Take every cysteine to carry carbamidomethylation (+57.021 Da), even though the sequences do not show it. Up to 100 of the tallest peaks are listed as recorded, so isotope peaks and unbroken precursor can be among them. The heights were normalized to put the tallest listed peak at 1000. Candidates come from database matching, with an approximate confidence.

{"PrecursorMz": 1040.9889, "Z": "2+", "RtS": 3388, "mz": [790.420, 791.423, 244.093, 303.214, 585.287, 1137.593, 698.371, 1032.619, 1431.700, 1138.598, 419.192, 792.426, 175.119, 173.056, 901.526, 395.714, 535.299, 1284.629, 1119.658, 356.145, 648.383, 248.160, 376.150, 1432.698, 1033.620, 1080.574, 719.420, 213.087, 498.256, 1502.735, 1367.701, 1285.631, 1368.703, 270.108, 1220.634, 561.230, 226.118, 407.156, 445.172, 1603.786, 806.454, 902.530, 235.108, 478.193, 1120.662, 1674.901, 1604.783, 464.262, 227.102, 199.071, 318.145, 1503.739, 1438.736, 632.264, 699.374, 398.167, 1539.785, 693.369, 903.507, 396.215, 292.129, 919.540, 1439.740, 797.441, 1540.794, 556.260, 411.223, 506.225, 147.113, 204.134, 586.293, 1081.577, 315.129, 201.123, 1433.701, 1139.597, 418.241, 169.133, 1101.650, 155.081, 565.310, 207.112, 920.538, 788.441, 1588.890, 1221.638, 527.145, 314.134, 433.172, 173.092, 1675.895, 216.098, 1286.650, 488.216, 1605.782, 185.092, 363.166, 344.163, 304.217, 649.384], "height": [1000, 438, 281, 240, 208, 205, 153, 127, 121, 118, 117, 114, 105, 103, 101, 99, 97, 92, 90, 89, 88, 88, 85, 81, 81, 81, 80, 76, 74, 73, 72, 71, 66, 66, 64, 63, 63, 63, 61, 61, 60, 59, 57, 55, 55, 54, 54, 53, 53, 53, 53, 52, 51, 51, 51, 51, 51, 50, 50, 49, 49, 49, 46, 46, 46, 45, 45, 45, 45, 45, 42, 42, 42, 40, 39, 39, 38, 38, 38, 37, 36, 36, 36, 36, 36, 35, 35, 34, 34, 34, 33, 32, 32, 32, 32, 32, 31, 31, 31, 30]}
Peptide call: DGAYATAFM(+15.99)GPWVISSYTK - firm, 99%
Modifications: oxidation on M9 | Chemical formula: C96H137N21O29S | Calculated mass: 2079.9612 Da | Precursor mass error: +1.0 ppm | Cleavages seen: 16 of 18 | Protein's organism: Acetivibrio thermocellus | Observed mass: 2079.963 Da | Order taken from the database: D1-G2, P11-W12
Assignments:
y1: 147.113
b2: 173.056
a3: 216.098
b3: 244.093
y2: 248.160
internal GAY: 292.129
internal GAYA: 363.166
b4: 407.156
y3: 411.223
b5: 478.193
y4: 498.256
b6-H2O: 561.230
y5: 585.287
y5 iso1: 586.293
b7-H2O: 632.264
y6: 698.371
y6 iso1: 699.374
y7: 797.441
y9: 1080.574
y9 iso1: 1081.577
y10: 1137.593
y10 iso1: 1138.598
y10 iso2: 1139.597
y11-CH4SO: 1220.634
y11-CH4SO iso1: 1221.638
y11: 1284.629
y11 iso1: 1285.631
y12-CH4SO: 1367.701
y12-CH4SO iso1: 1368.703
y12: 1431.700
y12 iso1: 1432.698
y12 iso2: 1433.701
y13-CH4SO: 1438.736
y13-CH4SO iso1: 1439.740
y13: 1502.735
y13 iso1: 1503.739
y14-CH4SO: 1539.785
y14-CH4SO iso1: 1540.794
y14: 1603.786
y14 iso1: 1604.783
y14 iso2: 1605.782

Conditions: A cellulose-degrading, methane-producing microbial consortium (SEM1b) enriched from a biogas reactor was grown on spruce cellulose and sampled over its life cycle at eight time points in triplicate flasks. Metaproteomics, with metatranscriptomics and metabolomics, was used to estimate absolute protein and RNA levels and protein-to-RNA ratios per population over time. Sample details: organism: SEM1b microbial consortium (Ruminiclostridium thermocellum, Coprothermobacter proteolyticus, Methanothermobacter thermautotrophicus and others); material: cells from culture; medium: spruce cellulose medium; time: 23 h. Protease for the digest: trypsin. Peptides were fragmented with HCD and the spectra were recorded on Q Exactive.